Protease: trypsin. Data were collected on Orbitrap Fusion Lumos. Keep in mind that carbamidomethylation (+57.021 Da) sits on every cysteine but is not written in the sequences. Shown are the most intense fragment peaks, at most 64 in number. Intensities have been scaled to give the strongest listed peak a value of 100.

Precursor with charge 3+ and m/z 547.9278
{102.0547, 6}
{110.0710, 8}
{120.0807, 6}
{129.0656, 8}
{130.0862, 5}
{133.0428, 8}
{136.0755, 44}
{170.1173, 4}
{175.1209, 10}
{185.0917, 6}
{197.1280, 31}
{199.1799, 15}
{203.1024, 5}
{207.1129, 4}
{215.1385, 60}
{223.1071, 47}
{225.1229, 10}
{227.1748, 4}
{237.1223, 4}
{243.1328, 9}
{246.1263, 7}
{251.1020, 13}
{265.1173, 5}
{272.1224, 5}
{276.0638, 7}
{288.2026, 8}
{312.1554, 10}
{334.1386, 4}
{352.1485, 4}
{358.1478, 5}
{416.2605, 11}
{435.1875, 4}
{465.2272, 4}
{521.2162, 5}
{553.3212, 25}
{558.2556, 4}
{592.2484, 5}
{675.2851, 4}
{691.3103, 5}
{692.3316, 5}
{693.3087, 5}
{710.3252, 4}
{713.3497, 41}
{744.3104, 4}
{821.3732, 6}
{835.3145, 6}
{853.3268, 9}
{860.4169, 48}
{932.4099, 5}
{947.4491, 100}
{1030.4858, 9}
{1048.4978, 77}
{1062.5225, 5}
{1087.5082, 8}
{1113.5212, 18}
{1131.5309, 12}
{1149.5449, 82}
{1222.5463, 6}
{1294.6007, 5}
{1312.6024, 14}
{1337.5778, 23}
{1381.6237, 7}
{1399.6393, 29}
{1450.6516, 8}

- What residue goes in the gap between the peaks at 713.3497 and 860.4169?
  gap=147.0672; residue=phenylalanine (F); residue mass=147.0684

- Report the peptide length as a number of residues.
  The peptide is 13 residues long.

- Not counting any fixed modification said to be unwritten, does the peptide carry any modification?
  No, nothing to report.

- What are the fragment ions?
  y1 +R 175.1209; y2 +L 288.2026; y3 +Q 416.2605; y4 +H 553.3212; y5 +C 713.3497; y6 +F 860.4169; y7 +S 947.4491; y8 +T 1048.4978; y9 +T 1149.5449; y10 +Y 1312.6024; y11 +S 1399.6393; b2 +EI 243.1328; y7-18(2+) 465.2272; y8-18 1030.4858; y9-18 1131.5309; y10-18 1294.6007; y11-18 1381.6237; b2-18 225.1229; b3-18 312.1554; a1 102.0547; a2 215.1385; internal-TT-18 185.0917; internal-TT 203.1024; internal-SY-28 223.1071; internal-YT-28 237.1223; internal-SY 251.1020; internal-YT 265.1173; internal-SYT-18 334.1386; internal-SYT 352.1485; Imm-H 110.0710; Imm-F 120.0807; Imm-C(cam) 133.0428; Imm-Y 136.0755

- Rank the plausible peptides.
  EISYTTSFCHQLR, high